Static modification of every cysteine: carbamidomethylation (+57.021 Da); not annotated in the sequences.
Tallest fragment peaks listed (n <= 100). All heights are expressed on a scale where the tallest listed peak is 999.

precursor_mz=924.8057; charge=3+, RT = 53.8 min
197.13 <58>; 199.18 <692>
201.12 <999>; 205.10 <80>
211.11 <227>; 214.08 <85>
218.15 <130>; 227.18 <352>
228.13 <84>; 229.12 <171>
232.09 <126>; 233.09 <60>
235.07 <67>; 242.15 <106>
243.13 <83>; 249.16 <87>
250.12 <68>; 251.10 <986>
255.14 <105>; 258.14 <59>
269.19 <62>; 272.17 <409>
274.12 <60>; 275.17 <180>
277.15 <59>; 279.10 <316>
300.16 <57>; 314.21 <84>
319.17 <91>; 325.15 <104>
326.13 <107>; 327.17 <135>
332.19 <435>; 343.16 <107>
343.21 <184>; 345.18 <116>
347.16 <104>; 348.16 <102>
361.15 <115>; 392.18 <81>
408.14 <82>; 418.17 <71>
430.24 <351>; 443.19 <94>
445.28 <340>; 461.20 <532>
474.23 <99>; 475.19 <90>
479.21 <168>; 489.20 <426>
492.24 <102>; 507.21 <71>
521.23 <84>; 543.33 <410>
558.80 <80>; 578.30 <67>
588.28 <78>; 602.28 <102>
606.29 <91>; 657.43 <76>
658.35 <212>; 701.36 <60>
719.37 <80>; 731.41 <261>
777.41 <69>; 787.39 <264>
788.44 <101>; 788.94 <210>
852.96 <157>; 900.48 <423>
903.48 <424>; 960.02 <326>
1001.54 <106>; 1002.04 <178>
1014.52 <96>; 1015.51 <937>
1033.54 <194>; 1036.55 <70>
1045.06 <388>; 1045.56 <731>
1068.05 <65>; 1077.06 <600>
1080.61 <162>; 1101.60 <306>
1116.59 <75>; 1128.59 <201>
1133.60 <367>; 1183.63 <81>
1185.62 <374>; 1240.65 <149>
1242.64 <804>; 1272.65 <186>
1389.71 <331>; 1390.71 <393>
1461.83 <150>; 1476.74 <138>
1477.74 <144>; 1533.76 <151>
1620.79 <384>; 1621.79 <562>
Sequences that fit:
1. EVN[Deamidated]YLSM[Oxidation]LTENPQRPYYLVLGGAK | toss-up, 60%
Neutral mass: 2771.395 Da
Identified fragments: 201.12: a2, 211.11: b2-H2O, 218.15: y2, 228.13: internal LGG, 229.12: b2, 258.14: y3-NH3, 275.17: y3, 326.13: b3-H2O, 332.19: y4, 348.16: internal LSM[Oxidation], 392.18: internal N[Deamidated]YL, 445.28: y5, 479.21: a4, 489.20: b4-H2O, 507.21: b4, 602.28: b5-H2O, 657.43: y7, 731.41: y13++, 788.44: y14++, 852.96: y15++, 903.48: y16++, 960.02: y17++, 1001.54: y18-CH4SO++, 1002.04: y18-CH4SO++ 13C, 1033.54: y18++, 1045.06: y19-CH4SO++, 1045.56: y19-CH4SO++ 13C, 1068.05: y19-H2O++, 1077.06: y19++, 1080.61: y10, 1101.60: y20-CH4SO++, 1133.60: y20++, 1240.65: y22-CH4SO++, 1272.65: y22++, 1461.83: y13

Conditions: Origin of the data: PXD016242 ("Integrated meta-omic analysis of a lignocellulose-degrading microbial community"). The sample: organism: SEM1b microbial consortium (Ruminiclostridium thermocellum, Coprothermobacter proteolyticus, Methanothermobacter thermautotrophicus and others); material: cells from culture; medium: spruce cellulose medium; time: 23 h. Digestion protease: trypsin. Fragmentation: HCD; instrument: Q Exactive.